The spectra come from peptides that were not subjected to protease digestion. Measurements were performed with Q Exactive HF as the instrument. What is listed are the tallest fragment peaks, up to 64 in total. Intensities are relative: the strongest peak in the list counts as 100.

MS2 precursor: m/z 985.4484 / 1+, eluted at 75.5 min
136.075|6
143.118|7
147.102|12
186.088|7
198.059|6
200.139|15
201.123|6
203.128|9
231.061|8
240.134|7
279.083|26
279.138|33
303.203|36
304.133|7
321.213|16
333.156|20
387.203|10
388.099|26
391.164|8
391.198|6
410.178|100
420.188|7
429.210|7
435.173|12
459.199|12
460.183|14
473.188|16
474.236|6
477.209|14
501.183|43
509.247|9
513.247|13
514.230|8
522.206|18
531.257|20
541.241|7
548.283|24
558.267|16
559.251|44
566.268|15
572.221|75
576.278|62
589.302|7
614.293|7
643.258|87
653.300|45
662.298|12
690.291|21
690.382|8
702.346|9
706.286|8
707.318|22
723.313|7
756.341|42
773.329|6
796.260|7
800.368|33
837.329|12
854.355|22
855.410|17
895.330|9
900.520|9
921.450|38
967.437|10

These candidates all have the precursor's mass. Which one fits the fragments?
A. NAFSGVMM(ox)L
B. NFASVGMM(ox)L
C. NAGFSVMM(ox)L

NAFSGVMM(ox)L, choice A. Count the b and y ions that match: 13 for A, 9 for B and 9 for C.

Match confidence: 0.95
Matched peaks: b2 186.088; internal-MM(ox) 279.083; y2 279.138; b3 333.156; internal-FSGV 391.198; y3 410.178; b4 420.188; internal-GVMM(ox) 435.173; b5-H2O 459.199; b5-NH3 460.183; b5 477.209; y4 509.247; a6 548.283; b6-H2O 558.267; b6-NH3 559.251; y5 566.268; b6 576.278; y6-CH4SO 589.302; y6 653.300; b7-NH3 690.291; b7 707.318; y7 800.368; b8-NH3 837.329; b8 854.355; p-CH4SO 921.450; p-H2O 967.437